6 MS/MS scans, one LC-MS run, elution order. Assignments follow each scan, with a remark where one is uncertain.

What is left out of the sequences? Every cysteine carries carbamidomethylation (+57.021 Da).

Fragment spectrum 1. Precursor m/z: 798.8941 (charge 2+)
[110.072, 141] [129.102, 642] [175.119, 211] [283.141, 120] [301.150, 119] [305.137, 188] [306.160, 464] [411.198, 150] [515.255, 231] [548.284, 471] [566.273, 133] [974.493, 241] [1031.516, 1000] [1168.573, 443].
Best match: DGKQHGPLTDVE[Methyl]MR
Certainty: 0.80
Competing matches: DGKQHGPLTD[Methyl]VEMR (0.05); something unlisted (0.15)
Precursor neutral mass: 1595.774 Da
Interpreted peaks (best match): 110.072 -> imm(H); 175.119 -> y1; 283.141 -> b3-H2O; 301.150 -> b3; 306.160 -> y2; 411.198 -> b4-H2O; 548.284 -> y4; 566.273 -> b5; 974.493 -> y8; 1031.516 -> y9; 1168.573 -> y10

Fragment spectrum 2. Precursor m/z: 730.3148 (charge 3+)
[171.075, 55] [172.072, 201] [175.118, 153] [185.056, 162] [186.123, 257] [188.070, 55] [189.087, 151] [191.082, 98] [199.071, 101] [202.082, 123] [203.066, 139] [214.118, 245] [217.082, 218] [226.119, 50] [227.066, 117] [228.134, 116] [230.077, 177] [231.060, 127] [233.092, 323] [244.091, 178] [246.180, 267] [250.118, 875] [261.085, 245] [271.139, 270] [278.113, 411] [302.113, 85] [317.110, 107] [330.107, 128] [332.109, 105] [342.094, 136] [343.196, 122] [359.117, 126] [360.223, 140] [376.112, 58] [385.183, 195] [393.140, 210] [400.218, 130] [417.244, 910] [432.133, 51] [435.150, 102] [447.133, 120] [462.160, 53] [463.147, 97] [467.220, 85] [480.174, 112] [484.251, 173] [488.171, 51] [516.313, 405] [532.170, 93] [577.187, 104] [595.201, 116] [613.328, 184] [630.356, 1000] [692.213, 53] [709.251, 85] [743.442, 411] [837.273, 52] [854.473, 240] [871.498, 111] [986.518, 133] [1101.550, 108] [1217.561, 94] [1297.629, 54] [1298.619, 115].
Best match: NYDSN[Deamidated]NYSEDDQINVGNVK
Certainty: 0.80
Competing matches: NYDSNN[Deamidated]YSEDDQINVGNVK (0.20)
Precursor neutral mass: 2187.923 Da
Interpreted peaks (best match): 172.072 -> int(GN); 185.056 -> int(DS-H2O); 186.123 -> int(NV-CO); 189.087 -> int(SE-CO); 199.071 -> int(SE-H2O); 202.082 -> int(N[Deamidated]N-CO); 203.066 -> int(DS); 214.118 -> int(NV); 217.082 -> int(SE); 228.134 -> int(IN); 230.077 -> int(N[Deamidated]N); 231.060 -> int(DD); 244.091 -> int(DQ); 246.180 -> y2; 250.118 -> a2; 261.085 -> b2-NH3; 271.139 -> int(NVG); 278.113 -> b2; 317.110 -> int(SN[Deamidated]N); 332.109 -> int(SED); 343.196 -> y3-NH3; 359.117 -> int(DDQ); 360.223 -> y3; 376.112 -> b3-NH3; 385.183 -> int(NVGN); 393.140 -> b3; 400.218 -> y4-NH3; 417.244 -> y4; 432.133 -> int(DSN[Deamidated]N); 447.133 -> int(SEDD); 462.160 -> b4-H2O; 463.147 -> b4-NH3; 480.174 -> b4; 516.313 -> y5; 577.187 -> b5-H2O; 595.201 -> b5; 613.328 -> y6-NH3; 630.356 -> y6; 692.213 -> b6-NH3; 743.442 -> y7; 854.473 -> y8-NH3; 871.498 -> y8; 986.518 -> y9; 1101.550 -> y10

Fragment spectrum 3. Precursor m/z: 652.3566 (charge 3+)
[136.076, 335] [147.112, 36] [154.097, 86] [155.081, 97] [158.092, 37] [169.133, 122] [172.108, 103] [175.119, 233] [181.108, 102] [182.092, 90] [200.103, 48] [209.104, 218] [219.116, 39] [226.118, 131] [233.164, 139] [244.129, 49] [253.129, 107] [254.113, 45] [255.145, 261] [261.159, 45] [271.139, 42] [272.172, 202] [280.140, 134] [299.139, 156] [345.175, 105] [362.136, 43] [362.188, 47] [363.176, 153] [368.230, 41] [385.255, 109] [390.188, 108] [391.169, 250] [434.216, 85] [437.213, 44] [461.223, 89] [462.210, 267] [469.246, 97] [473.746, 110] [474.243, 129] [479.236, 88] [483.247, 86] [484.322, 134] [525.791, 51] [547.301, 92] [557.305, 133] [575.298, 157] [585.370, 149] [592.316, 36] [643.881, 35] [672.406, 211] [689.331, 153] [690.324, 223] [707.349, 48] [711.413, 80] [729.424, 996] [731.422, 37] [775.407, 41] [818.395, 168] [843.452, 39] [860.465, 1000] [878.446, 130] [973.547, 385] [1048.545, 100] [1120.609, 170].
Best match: no reliable match
Precursor neutral mass: 1954.048 Da

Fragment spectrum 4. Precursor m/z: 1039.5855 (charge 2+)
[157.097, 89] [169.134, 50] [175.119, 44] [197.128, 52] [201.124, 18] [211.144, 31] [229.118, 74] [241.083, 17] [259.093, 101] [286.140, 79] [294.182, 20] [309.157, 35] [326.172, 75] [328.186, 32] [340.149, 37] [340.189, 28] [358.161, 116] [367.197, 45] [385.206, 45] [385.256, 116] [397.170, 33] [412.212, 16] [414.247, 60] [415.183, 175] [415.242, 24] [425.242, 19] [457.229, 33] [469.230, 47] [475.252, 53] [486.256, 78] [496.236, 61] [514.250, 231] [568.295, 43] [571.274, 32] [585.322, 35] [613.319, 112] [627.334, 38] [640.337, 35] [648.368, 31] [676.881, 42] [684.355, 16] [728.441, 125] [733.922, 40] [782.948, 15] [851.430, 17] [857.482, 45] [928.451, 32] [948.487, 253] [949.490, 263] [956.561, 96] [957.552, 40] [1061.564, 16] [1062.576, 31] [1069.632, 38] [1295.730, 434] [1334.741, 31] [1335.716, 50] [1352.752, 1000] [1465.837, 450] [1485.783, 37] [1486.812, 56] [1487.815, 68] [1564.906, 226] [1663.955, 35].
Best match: GVEEVVIGPE[Methyl]VVEGSAKPLR
Certainty: 0.65
Competing matches: something unlisted (0.35)
Precursor neutral mass: 2077.156 Da
Interpreted peaks: 157.097 -> b2; 175.119 -> y1; 201.124 -> int(VE-CO); 211.144 -> int(PL); 229.118 -> int(VE); 241.083 -> int(EE-H2O); 259.093 -> int(EE); 286.140 -> b3; 328.186 -> int(EVV); 340.149 -> int(VEE-H2O); 340.189 -> int(PE[Methyl]V); 358.161 -> int(VEE); 385.206 -> int(VVEG); 385.256 -> y3; 397.170 -> b4-H2O; 415.183 -> b4; 457.229 -> int(VEEV); 486.256 -> a5; 496.236 -> b5-H2O; 514.250 -> b5; 568.295 -> int(PE[Methyl]VVE); 585.322 -> a6; 613.319 -> b6; 648.368 -> y12++; 676.881 -> y13++; 728.441 -> y7; 857.482 -> y8; 956.561 -> y9; 1295.730 -> y12; 1334.741 -> y13-H2O; 1335.716 -> y13-NH3; 1352.752 -> y13; 1465.837 -> y14; 1564.906 -> y15

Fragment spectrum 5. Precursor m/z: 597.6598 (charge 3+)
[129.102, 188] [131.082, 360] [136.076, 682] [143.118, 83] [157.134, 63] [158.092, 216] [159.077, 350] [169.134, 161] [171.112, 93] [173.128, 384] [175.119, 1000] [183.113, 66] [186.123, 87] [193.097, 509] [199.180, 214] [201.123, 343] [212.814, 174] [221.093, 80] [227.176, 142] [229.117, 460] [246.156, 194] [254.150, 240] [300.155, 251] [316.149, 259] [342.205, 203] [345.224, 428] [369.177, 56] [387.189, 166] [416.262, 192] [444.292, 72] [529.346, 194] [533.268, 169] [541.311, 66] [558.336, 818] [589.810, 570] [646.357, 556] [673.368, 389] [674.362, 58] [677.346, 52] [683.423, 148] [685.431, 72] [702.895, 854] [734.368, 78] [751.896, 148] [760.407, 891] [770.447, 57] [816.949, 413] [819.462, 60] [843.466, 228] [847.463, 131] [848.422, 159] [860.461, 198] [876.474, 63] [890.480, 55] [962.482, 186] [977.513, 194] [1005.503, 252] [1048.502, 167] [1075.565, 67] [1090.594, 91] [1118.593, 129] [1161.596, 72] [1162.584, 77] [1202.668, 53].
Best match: ASIDLLLAEGIDNVVAR plus a sodium ion in place of a proton (+21.982 Da), site not determined
Certainty: 0.90
Precursor neutral mass: 1789.958 Da
Interpreted peaks: 131.082 -> a2; 143.118 -> int(GI-CO); 158.092 -> y1-NH3; 159.077 -> b2; 171.112 -> int(GI); 173.128 -> int(SI-CO); 175.119 -> y1; 183.113 -> int(SI-H2O); 199.180 -> int(LL-CO); 201.123 -> int(SI); 227.176 -> int(LL); 229.117 -> int(ID); 246.156 -> y2; 254.150 -> b3-H2O; 316.149 -> int(SID); 342.205 -> int(IDL); 345.224 -> y3; 369.177 -> b4-H2O; 387.189 -> b4; 444.292 -> y4; 533.268 -> y10++; 541.311 -> y5-NH3; 558.336 -> y5; 589.810 -> y11++; 646.357 -> y12++; 673.368 -> y6; 702.895 -> y13++; 751.896 -> y14-NH3++; 760.407 -> y14++; 816.949 -> y15++; 843.466 -> y8; 860.461 -> y16++; 1048.502 -> y10-NH3; 1161.596 -> y11-NH3

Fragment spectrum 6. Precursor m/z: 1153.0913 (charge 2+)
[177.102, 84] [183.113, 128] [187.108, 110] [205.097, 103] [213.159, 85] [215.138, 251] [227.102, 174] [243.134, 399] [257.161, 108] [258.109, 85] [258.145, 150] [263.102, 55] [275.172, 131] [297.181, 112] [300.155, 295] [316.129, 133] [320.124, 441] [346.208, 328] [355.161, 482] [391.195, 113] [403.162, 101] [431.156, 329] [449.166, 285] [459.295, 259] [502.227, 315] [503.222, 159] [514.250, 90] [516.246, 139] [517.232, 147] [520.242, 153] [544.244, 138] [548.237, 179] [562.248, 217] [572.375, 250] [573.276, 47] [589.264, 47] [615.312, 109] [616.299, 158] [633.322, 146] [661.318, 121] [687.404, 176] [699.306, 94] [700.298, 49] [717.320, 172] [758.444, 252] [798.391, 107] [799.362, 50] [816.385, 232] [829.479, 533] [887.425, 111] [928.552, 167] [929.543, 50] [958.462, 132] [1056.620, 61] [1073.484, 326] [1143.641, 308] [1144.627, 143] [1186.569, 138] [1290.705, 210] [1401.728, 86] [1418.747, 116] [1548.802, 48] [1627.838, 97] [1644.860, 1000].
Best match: no reliable match
Precursor neutral mass: 2304.168 Da

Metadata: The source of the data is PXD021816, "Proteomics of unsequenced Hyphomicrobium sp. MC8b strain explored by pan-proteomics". Sample organism: Hyphomicrobium sp. MC8b. The sample: strain: MC8b; material: cells; medium: mineral minimal medium; time: exponential phase; genome: PRJEB40967. The proteins had been digested by trypsin. Data acquired on Q Exactive HF.